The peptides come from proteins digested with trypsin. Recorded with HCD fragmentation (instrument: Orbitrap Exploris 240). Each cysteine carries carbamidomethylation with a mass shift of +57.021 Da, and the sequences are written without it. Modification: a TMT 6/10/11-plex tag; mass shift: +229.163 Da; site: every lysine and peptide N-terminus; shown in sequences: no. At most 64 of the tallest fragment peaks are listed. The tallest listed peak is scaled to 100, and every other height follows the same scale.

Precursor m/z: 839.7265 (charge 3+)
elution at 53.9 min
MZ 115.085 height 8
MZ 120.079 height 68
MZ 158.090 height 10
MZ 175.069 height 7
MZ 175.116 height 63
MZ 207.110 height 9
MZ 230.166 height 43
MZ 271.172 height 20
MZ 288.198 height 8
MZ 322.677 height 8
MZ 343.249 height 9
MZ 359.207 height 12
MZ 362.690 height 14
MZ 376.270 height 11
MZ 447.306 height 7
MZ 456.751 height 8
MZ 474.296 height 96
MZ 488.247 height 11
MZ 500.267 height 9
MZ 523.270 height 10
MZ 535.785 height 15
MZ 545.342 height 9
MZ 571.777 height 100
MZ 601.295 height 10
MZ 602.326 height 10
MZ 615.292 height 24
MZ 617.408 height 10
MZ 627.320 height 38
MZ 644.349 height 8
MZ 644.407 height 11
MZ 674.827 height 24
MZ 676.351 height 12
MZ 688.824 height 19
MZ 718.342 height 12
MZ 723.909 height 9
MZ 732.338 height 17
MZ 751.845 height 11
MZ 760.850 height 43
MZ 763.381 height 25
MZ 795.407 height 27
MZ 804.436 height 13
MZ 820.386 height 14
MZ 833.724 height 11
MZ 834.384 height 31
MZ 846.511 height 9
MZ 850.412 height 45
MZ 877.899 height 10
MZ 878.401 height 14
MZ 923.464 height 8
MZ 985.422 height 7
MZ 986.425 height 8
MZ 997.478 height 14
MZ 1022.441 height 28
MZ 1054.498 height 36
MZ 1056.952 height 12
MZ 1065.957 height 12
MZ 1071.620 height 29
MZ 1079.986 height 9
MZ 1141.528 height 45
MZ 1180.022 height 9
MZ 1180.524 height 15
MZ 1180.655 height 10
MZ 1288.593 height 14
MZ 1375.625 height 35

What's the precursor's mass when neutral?
2516.158 Da, from (m/z − 1.00728) × 3.

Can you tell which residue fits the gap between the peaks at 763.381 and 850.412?
They sit 87.031 apart, and that matches serine (S) (residue mass 87.032).

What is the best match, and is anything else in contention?
EERPAQSDSFSGFSSSDSVLR
Estimated confidence: 99%
Other candidates: n/a

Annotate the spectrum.
m/z 120.079: imm. F
m/z 158.090: y1-NH3
m/z 175.069: internal-SS
m/z 175.116: y1
m/z 230.166: whole tag
m/z 271.172: y2-NH3
m/z 288.198: y2
m/z 322.677: b3 2+
m/z 359.207: b1
m/z 362.690: b4-NH3 2+
m/z 474.296: y4
m/z 488.247: b2
m/z 571.777: b8 2+
m/z 615.292: b9 2+
m/z 627.320: b3-NH3
m/z 644.349: b3
m/z 676.351: y6
m/z 688.824: b10 2+
m/z 732.338: b11 2+
m/z 751.845: b12-H2O 2+
m/z 760.850: b12 2+
m/z 763.381: y7
m/z 795.407: b5-NH3
m/z 833.724: prec-H2O 3+
m/z 834.384: b13 2+
m/z 850.412: y8
m/z 877.899: b14 2+
m/z 878.401: b14 2+ isotope
m/z 923.464: b6-NH3
m/z 997.478: y9
m/z 1022.441: b17 2+
m/z 1054.498: y10
m/z 1056.952: b18-H2O 2+
m/z 1065.957: b18 2+
m/z 1079.986: y20 2+
m/z 1141.528: y11
m/z 1288.593: y12
m/z 1375.625: y13
Apparently also in the isolation window: LTTVCPTSKPQTQGLAK (3+, m/z 839.82): y1 376.270, y2 447.306, b3 545.342, y4 617.408, b4 644.407, b5 804.436, y6 846.511, y8 1071.620